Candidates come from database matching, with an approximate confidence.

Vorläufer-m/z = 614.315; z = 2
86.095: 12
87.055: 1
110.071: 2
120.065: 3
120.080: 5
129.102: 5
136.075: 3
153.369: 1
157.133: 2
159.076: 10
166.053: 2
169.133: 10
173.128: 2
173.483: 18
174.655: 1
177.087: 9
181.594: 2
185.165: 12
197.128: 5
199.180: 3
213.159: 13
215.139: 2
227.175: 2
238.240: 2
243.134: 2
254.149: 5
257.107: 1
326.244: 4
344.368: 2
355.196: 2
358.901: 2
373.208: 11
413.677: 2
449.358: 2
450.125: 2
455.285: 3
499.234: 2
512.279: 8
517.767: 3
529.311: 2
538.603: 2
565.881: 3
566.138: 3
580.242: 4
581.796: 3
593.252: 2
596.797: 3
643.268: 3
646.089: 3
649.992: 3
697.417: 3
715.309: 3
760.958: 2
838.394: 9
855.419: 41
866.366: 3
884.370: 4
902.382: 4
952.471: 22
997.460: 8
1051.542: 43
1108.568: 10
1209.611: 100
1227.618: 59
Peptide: VLIEDNGNPVGT
Est. probability: 99%
Other contenders: n/a
Molecular formula: C52H86N14O20; Monoisotopic mass: 1226.6143 Da; Explained intensity: 60%; Backbone bonds with an ion: 7 of 11; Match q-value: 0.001; Neutral mass: 1226.615 Da; Residues the ladder does not order: V1-L2, D5-N8
Matched peaks: {"86.095": "imm L/I", "87.055": "imm N", "120.065": "y1", "159.076": "y2-H2O", "169.133": "int. PV-CO", "177.087": "y2", "185.165": "a2", "197.128": "int. PV", "199.180": "int. LI-CO", "213.159": "b2", "215.139": "int. IE-CO", "227.175": "int. LI", "243.134": "int. IE", "254.149": "int. PVG", "326.244": "b3", "355.196": "y4-H2O", "373.208": "y4", "455.285": "b4", "838.394": "b8-NH3", "855.419": "b8", "884.370": "y9-H2O", "902.382": "y9", "952.471": "b9", "997.460": "y10-H2O", "1051.542": "b10", "1108.568": "b11", "1227.618": "precursor"}

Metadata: The biological source of the sample is Homo sapiens. Take into account that no protease digestion was applied to these peptides. Tandem mass spectra were obtained on Orbitrap Fusion.